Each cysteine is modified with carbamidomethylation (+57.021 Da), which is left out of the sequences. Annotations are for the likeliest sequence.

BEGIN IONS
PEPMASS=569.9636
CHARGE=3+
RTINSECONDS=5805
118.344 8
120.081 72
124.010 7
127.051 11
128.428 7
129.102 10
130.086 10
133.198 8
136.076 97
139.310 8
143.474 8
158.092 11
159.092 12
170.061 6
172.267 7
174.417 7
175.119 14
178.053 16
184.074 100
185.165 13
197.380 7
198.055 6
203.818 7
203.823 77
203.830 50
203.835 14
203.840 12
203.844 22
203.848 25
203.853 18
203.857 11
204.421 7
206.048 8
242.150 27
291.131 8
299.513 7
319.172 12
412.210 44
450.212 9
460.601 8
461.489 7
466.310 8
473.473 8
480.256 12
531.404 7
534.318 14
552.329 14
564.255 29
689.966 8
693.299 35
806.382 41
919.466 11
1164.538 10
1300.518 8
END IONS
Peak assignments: y1 +R = 175.119 | y3 +SG = 319.172 | y4 +M = 450.212 | y5 +N = 564.255 | y6 +E = 693.299 | y7 +L = 806.382 | y8 +I = 919.466 | y1-NH3 = 158.092 | immonium Y = 136.076
Proposed peptide: GDYLQIVILENMSGR (confidence 99%)
Chemical formula: C74H122N20O24S | Theoretical neutral mass: 1706.8662 Da | Error: +1.6 ppm | Share of listed intensity explained: 25% | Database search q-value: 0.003 | Measured neutral mass: 1706.869 Da | Order not shown by the fragments: G1-V7, S13-G14

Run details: The peptides result from digestion with trypsin. Instrument for these spectra: Q Exactive.